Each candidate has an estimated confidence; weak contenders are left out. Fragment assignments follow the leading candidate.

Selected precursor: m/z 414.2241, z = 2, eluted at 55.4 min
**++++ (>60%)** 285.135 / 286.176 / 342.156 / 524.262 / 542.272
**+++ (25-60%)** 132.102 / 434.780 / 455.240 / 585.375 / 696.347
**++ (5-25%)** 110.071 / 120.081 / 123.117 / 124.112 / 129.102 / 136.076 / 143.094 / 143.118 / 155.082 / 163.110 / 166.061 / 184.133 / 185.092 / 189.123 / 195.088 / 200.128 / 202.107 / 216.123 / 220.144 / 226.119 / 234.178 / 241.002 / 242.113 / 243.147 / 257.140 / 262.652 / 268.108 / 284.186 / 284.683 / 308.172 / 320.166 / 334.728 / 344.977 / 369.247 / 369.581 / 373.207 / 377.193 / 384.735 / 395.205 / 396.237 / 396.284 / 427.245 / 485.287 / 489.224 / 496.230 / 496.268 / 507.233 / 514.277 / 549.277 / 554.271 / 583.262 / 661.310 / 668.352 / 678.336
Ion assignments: imm(H) 110.071; imm(F) 120.081; y1 132.102; internal PG 155.082; internal SP 185.092; y2 189.123; internal HG 195.088; internal SPG 242.113; a2 257.140; b2 285.135; y3 286.176; internal HGI 308.172; b6^2+ 320.166; b3 342.156; y4 373.207; internal HGIS 395.205; a4 427.245; b4 455.240; a5 514.277; b5-18 524.262; b5 542.272; a7 668.352; b7-18 678.336; b7 696.347
Rank 1: FHGISPGL, firm, 99%
Mods: none
Share of listed intensity explained: 60%
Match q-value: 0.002
Protein match: Zinc finger and BTB domain-containing protein 4 (ZBTB4, Q9P1Z0)
Protein's organism: Homo sapiens
Neutral mass: 826.434 Da

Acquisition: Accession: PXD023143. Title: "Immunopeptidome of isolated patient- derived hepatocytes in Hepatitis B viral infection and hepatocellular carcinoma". Source organism: Homo sapiens. Recorded for this sample: extract: HLA-I bound peptides (immunoprecipitation). Digestion protocol: none (no protease). Instrument = Orbitrap Fusion Lumos; fragmentation = HCD.